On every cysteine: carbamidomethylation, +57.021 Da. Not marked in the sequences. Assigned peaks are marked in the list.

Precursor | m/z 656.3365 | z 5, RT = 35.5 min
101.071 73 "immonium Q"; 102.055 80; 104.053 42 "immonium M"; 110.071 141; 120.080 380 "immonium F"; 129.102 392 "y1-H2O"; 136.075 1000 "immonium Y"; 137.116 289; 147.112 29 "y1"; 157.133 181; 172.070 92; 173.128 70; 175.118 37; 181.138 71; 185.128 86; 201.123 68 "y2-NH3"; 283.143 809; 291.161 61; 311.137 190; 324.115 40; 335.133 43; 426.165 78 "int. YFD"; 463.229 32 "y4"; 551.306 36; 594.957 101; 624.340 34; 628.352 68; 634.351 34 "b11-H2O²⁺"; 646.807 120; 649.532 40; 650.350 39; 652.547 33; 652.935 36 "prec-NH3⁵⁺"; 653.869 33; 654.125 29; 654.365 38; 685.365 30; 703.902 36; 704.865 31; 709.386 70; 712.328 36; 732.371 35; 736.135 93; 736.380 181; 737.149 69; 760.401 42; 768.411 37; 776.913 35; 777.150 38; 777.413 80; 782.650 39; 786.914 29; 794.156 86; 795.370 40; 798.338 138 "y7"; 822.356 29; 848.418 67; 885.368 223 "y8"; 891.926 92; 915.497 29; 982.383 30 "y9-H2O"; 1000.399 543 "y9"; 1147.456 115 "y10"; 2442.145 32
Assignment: (carb)-KPGGSDFLRKRLQKGQKYFDSGDYNMAK
Confidence: 50%
Runners-up: anything else [50%]
Measured neutral mass: 3276.646 Da

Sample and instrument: Species sampled: Homo sapiens. Conditions of this sample: material: cell lysate; method: SILAC, Q Exactive; silac pair: MCF-10A vs MCF-7. Dissociation method: HCD.